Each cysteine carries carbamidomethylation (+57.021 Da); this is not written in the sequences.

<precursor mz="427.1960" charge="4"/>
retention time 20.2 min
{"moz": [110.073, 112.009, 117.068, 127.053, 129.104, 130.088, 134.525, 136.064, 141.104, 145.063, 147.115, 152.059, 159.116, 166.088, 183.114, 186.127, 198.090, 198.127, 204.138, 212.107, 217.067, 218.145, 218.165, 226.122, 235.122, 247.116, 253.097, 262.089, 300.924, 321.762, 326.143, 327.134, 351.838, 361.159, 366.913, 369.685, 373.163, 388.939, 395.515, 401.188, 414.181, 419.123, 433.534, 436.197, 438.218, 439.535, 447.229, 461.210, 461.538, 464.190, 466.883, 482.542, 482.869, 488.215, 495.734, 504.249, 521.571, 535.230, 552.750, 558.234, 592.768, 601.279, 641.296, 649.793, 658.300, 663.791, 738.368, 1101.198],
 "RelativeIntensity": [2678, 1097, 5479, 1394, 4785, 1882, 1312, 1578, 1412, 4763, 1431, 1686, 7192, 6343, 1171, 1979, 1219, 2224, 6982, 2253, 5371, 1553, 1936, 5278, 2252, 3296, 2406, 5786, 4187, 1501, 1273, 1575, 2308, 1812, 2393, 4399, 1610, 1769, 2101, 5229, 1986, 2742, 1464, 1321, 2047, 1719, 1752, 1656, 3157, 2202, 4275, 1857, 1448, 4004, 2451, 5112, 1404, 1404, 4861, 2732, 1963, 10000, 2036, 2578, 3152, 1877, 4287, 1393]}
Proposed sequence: GSVM[+15.9949]NPNDHPHGGGEGK (0.99)
Modifications: oxidation on M4; Elemental formula: C68H104N24O26S; Bonds covered: 12 of 16; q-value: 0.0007; Precursor neutral mass: 1704.755 Da; Residues whose order the peaks leave open: G1-S2, P10-H11, G13-E15
Ion assignments: 147.115 y(1) +K, 204.138 y(2) +G, 447.229 y(5) +GGE, 504.249 y(6) +G, 738.368 y(8) +PH, 369.685 y(8)(2+), 438.218 y(9)(2+) +H, 495.734 y(10)(2+) +D, 552.750 y(11)(2+) +N, 601.279 y(12)(2+) +P, 401.188 y(12)(3+), 658.300 y(13)(2+) +N, 488.215 y(14)(3+) +M[+15.9949], 145.063 b(2) +GS, 129.104 y(1)-18, 130.088 y(1)-17, 186.127 y(2)-18, 592.768 y(12)-17(2+), 649.793 y(13)-17(2+), 127.053 b(2)-18, 226.122 b(3)-18, 373.163 b(4)-18, 117.068 a(2), 212.107 int(NP), 235.122 int(HP), 247.116 int(VM[+15.9949]), 253.097 int(DH), 262.089 int(M[+15.9949]N), 327.134 int(PND), 361.159 int(VM[+15.9949]N), 535.230 int(PHGGGE), 110.073 immonium H

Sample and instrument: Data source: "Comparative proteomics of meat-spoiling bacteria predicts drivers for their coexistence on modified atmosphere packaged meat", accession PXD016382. Recorded for this sample: material: bacterial cells; medium: meat simulation medium; time: exponential growth phase. Proteolysis: trypsin. The mass spectrometer used was Q Exactive HF-X, with HCD as the fragmentation method.